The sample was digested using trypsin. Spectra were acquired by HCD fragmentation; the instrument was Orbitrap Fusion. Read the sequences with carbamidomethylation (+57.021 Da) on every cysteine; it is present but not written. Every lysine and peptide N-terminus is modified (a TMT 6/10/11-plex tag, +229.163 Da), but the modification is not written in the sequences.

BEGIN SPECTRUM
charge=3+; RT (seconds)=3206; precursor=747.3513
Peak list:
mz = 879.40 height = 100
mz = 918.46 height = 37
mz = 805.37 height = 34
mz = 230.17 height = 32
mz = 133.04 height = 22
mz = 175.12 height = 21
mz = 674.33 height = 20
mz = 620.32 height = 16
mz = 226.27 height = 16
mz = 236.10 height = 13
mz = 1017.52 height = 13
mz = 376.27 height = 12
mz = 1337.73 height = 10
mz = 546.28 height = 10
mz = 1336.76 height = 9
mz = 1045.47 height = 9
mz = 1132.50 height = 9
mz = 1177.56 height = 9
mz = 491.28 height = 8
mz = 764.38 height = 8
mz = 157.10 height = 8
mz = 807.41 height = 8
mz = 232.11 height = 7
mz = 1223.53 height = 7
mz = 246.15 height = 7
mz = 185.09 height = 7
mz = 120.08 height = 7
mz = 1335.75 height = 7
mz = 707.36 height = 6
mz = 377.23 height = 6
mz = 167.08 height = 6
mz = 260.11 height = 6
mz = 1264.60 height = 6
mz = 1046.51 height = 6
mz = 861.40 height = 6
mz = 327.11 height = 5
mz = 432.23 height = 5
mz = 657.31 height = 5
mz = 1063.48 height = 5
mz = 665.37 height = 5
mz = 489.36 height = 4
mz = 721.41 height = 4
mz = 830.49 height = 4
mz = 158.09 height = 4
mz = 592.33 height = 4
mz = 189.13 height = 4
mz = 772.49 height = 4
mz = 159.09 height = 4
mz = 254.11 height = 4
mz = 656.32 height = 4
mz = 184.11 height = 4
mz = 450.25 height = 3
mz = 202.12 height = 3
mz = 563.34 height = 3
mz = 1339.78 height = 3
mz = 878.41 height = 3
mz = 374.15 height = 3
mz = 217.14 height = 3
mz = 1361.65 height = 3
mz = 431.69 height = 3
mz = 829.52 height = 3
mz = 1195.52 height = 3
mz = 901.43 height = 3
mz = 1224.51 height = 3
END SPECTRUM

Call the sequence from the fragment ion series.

At charge 3+, a precursor m/z of 747.3513 gives a neutral mass of 2239.032 Da.

y-ion ladder, read starting at the C-terminus, from H2O plus a proton (19.018):
y1 175.12: +156.10 = R
y2 246.15: +71.03 = A
y3 432.23: +186.08 = W
y4 546.28: +114.05 = N
y5 674.33: +128.05 = Q
y6 805.37: +131.04 = M
y7 918.46: +113.09 = L/I
y8 1017.52: +99.06 = V
y9 1177.56: +160.04 = C(+57.02)
y10 1264.60: +87.04 = S
y11 1361.65: +97.05 = P
From the end of the y ladder to the whole peptide (MH+): 878.39 = a gap (residues unknown)

For the b series, read from the N-terminus and start from a proton (1.007):
b1 377.23: +376.22 = F with the terminal +229.16
b2 491.28: +114.05 = N
b3 620.32: +129.04 = E
b4 707.36: +87.04 = S
b5 764.38: +57.02 = G
b6 879.40: +115.02 = D
b8 1063.48: +184.08 = possibly P + S (order not shown)
b9 1223.53: +160.05 = C(+57.02)

Match: FNESGDPSCVIMQNWAR, calculated mass 2239.035 Da. Telling L from I takes more than these masses.

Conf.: near certain, 99%
Peak labels: Imm-F (120.08), Imm-C(cam) (133.04), int(PS-CO) (157.10), y1-NH3 (158.09), Imm-W (159.09), int(PS-H2O) (167.08), y1 (175.12), int(PS) (185.09), tag ion (230.17), int(CV-CO) (232.11), y2 (246.15), int(CV) (260.11), int(MQN) (374.15), b1 (377.23), y3 (432.23), b2 (491.28), y4 (546.28), a3 (592.33), b3 (620.32), y5-NH3 (657.31), y5 (674.33), b4 (707.36), b5 (764.38), y6 (805.37), b6-H2O (861.40), b6 (879.40), y7-NH3 (901.43), y7 (918.46), y8 (1017.52), b8-H2O (1045.47), b8 (1063.48), y9 (1177.56), a9 (1195.52), b9 (1223.53), y10 (1264.60), y11 (1361.65)